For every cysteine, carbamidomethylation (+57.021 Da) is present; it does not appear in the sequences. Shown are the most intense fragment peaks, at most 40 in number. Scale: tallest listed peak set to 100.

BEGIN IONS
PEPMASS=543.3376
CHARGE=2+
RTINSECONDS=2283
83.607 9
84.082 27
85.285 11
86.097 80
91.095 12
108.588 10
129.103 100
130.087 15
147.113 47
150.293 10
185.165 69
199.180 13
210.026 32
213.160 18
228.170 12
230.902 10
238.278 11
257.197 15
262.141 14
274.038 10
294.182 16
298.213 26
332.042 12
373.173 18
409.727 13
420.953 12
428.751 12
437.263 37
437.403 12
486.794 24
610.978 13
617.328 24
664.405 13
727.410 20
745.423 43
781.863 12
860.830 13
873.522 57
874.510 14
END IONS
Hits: {"IVKKNQIDK": 0.99}
Modifications: none | Molecular formula: C48H88N14O14 | Calculated monoisotopic mass: 1084.6604 Da | Explained intensity: 67% | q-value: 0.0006 | Protein: Aminomethyltransferase (gcvT, P64224) | Position in protein: 355-363 | Species: Staphylococcus aureus | Stretches of unproven order: N5-I7
Assigned peaks: 147.113 (y1 +K), 262.141 (y2 +D), 617.328 (y5 +NQI), 745.423 (y6 +K), 873.522 (y7 +K), 437.263 (y7^2), 486.794 (y8^2 +V), 213.160 (b2 +IV), 129.103 (y1-18), 130.087 (y1-17), 727.410 (y6-18), 428.751 (y7-17^2), 185.165 (a2), 228.170 (VK internal), 257.197 (KK internal), 84.082 (imm. K-17), 86.097 (imm. L/I)

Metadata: The sample material stems from Staphylococcus aureus. Experimental condition: material: cytoplasmic proteins; method: label-free nanoLC-MS/MS. Protease for the digest: trypsin.